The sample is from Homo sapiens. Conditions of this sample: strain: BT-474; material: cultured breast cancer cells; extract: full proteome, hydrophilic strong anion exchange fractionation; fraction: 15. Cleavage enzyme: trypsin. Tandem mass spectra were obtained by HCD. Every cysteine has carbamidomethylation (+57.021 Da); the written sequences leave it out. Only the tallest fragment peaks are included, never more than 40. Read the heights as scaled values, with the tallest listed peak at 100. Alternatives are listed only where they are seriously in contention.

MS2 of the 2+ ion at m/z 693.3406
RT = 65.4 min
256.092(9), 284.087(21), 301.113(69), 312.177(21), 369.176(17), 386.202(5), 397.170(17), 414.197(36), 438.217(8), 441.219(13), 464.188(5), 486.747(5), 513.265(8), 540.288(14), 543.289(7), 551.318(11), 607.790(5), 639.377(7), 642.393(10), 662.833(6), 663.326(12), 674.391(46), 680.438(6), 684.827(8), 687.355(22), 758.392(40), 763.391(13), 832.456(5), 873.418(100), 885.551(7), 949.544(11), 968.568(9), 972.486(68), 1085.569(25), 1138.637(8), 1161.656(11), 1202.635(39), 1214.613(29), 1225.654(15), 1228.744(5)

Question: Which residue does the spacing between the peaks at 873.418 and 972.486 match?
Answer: Measured gap 99.068 versus residue mass 99.068: a match to valine (V).

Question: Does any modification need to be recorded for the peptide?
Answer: Yes: carbamylation on the N-terminus.

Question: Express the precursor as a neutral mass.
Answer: First m/z − 1.00728, then × 2: 1384.667 Da.

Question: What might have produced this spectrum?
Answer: (+43.01)-QELVDAFVEHR
Match confidence: confident

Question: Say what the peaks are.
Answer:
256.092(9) unassigned, 284.087(21) b2-NH3, 301.113(69) b2, 312.177(21) y2, 369.176(17) unassigned, 386.202(5) a3, 397.170(17) b3-NH3, 414.197(36) b3, 438.217(8) unassigned, 441.219(13) y3, 464.188(5) unassigned, 486.747(5) y8^2, 513.265(8) b4, 540.288(14) y4, 543.289(7) y9^2, 551.318(11) unassigned, 607.790(5) unassigned, 639.377(7) unassigned, 642.393(10) unassigned, 662.833(6) unassigned, 663.326(12) unassigned, 674.391(46) unassigned, 680.438(6) unassigned, 684.827(8) p-NH3^2, 687.355(22) y5, 758.392(40) y6, 763.391(13) unassigned, 832.456(5) unassigned, 873.418(100) y7, 885.551(7) unassigned, 949.544(11) unassigned, 968.568(9) unassigned, 972.486(68) y8, 1085.569(25) y9, 1138.637(8) unassigned, 1161.656(11) unassigned, 1202.635(39) unassigned, 1214.613(29) y10, 1225.654(15) unassigned, 1228.744(5) unassigned

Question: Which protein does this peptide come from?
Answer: Clustered mitochondria protein homolog (CLUH, O75153), residues 606 to 616.